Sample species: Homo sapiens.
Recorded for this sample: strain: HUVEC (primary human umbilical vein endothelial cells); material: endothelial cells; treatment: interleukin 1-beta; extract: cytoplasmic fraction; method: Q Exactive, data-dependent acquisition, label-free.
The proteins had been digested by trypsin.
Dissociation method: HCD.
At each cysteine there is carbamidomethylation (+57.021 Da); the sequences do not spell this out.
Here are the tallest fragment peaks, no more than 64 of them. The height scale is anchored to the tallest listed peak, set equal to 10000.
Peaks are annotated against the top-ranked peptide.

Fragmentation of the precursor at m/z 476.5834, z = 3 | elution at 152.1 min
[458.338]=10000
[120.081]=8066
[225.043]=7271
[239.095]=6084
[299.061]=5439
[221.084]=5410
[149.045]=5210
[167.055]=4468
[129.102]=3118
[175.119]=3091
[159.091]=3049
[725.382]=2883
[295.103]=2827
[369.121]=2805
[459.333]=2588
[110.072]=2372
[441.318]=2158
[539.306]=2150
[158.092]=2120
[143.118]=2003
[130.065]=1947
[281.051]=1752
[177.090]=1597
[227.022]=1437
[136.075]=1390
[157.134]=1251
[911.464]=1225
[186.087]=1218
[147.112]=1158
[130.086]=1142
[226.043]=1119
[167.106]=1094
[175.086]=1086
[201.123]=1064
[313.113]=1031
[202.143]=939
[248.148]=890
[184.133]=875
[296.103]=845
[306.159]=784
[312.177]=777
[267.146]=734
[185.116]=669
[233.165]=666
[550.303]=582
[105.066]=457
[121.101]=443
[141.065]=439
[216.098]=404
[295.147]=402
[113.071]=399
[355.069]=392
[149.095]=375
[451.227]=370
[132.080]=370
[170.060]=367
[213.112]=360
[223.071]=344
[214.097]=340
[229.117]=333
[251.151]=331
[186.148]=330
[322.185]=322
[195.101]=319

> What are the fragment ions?
ion	m/z
imm F	120.08
y1	175.12
imm W	159.09
y5	725.38
imm H	110.07
y4	539.31
a2	158.09
y6	911.46
b2	186.09
y2	312.18

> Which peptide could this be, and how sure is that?
NAALFWWNLHR
Match confidence: confident, 99%

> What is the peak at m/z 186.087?
It is b2 at m/z 186.087: the first 2 residues (NA), charge 1+.

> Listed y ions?
y1, y2, y4, y5 and y6.

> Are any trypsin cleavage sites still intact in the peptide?
Missed cleavages: none.

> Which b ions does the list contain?
b2.